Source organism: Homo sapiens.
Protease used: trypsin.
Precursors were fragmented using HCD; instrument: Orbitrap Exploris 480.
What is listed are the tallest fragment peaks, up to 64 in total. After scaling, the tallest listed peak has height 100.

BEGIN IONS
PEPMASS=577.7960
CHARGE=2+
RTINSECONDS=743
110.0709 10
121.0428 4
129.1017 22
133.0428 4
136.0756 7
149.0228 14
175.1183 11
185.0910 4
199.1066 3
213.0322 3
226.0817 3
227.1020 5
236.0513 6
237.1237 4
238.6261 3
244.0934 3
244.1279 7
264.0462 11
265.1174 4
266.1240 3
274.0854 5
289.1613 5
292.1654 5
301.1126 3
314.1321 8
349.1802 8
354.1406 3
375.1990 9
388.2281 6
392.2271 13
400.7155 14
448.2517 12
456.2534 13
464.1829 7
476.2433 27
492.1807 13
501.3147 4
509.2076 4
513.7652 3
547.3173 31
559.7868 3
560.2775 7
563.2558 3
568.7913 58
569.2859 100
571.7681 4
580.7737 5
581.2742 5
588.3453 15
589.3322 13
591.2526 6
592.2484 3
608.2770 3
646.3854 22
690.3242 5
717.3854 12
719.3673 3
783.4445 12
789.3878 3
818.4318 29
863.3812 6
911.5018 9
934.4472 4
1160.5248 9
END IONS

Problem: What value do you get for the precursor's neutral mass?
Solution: Mass (neutral) 1153.577 Da, computed as (m/z − 1.00728) × 2.

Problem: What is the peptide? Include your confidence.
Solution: QDGAHVVVSSR
Reliability: confident, 99%
Runners-up: none

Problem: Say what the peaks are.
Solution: {"110.0709": "imm H", "175.1183": "y1", "226.0817": "b2-H2O", "244.0934": "b2", "266.1240": "internal GAH", "301.1126": "b3", "349.1802": "y3", "354.1406": "b4-H2O", "392.2271": "y7++", "448.2517": "y4", "456.2534": "y9++", "492.1807": "b5-NH3", "509.2076": "b5", "513.7652": "y10++", "547.3173": "y5", "568.7913": "prec-H2O++", "569.2859": "prec-NH3++", "591.2526": "b6-NH3", "608.2770": "b6", "646.3854": "y6", "690.3242": "b7-NH3", "783.4445": "y7", "789.3878": "b8-NH3", "911.5018": "y9"}

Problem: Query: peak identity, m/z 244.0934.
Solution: That's b2 at m/z 244.0934, in other words the first 2 residues (QD), charge 1+.

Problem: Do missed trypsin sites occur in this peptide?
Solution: No missed sites.

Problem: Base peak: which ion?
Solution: The m/z 569.2859 peak is prec-NH3++, meaning the whole peptide after loss of ammonia.